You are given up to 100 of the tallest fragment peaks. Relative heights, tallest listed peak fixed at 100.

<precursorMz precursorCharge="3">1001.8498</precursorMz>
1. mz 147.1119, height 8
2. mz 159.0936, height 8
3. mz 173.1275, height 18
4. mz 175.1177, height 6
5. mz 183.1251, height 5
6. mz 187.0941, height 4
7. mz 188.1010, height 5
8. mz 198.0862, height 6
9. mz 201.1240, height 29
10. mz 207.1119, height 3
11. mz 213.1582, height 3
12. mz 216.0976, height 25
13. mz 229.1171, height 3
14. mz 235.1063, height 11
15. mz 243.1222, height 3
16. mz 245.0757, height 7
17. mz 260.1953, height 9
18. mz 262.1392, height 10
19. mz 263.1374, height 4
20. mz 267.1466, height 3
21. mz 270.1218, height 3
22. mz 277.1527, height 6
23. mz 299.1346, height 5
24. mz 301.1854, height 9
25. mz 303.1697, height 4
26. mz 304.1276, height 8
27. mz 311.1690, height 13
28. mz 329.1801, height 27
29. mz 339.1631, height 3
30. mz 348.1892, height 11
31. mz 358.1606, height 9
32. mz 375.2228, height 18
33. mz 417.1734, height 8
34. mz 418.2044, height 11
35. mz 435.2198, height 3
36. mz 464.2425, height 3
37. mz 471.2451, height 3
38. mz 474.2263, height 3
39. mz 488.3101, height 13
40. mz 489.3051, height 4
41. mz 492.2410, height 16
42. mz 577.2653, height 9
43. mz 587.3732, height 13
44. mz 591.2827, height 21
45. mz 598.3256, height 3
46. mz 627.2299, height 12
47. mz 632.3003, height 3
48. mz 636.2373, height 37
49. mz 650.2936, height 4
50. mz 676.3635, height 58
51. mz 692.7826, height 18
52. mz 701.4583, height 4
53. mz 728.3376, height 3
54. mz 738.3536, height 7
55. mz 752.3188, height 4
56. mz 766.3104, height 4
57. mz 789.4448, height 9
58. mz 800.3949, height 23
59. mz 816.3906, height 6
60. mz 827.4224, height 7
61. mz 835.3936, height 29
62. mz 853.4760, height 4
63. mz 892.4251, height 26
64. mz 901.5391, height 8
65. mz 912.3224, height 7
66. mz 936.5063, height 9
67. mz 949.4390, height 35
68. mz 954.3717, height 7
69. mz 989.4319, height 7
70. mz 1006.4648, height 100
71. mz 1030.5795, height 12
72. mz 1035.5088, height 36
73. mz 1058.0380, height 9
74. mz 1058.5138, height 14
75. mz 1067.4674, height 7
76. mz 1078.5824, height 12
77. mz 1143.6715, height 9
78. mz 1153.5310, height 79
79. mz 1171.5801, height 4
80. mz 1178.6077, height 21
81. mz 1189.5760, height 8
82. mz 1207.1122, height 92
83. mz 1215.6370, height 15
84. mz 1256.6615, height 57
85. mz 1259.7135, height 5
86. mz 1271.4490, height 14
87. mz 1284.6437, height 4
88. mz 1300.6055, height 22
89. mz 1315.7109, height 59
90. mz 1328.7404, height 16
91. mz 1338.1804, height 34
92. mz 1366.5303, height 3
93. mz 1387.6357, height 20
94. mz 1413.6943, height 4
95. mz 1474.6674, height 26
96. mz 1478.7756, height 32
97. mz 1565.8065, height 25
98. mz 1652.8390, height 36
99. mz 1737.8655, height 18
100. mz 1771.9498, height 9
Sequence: NTLYVGGLADEVNESILHAAFIPFGDIK [near certain, 99%]
Molecular formula: C138H211N33O42; Error: -3.8 ppm; Explained intensity: 32%; Cleavages seen: 16 of 27; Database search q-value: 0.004; From protein: (thale cress) hypothetical protein (At1g13690, A0A178WKP3); Protein positions: 13-40; Protein's organism: Arabidopsis thaliana; Precursor neutral mass: 3002.528 Da
Peak identities:
m/z 147.1119: y1
m/z 260.1953: y2
m/z 375.2228: y3
m/z 676.3635: y6
m/z 789.4448: y7
m/z 936.5063: y8
m/z 1078.5824: y10
m/z 1215.6370: y11
m/z 1328.7404: y12
m/z 1771.9498: y16
m/z 1058.0380: y19²⁺
m/z 1178.6077: y22²⁺
m/z 1207.1122: y23²⁺
m/z 1256.6615: y24²⁺
m/z 1338.1804: y25²⁺
m/z 216.0976: b2
m/z 329.1801: b3
m/z 492.2410: b4
m/z 198.0862: b2-H2O
m/z 311.1690: b3-H2O
m/z 474.2263: b4-H2O
m/z 188.1010: a2
m/z 301.1854: a3
m/z 417.1734: internal PFGD
Further peaks fit a co-eluting peptide: EGMGGGGGGHDPFDIFSSFFGGGPFGGNTSR (3+, m/z 1002.43): y1 175.1177, y6 591.2827, y7 738.3536, y9 892.4251, b11 912.3224, y10 949.4390, y11 1006.4648, y12 1153.5310, y13 1300.6055, y14 1387.6357, y15 1474.6674

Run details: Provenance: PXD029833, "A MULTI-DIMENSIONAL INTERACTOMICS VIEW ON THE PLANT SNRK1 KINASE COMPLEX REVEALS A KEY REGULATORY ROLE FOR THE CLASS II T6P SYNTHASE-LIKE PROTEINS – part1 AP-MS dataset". Organism(s): Arabidopsis thaliana. The protease used was trypsin.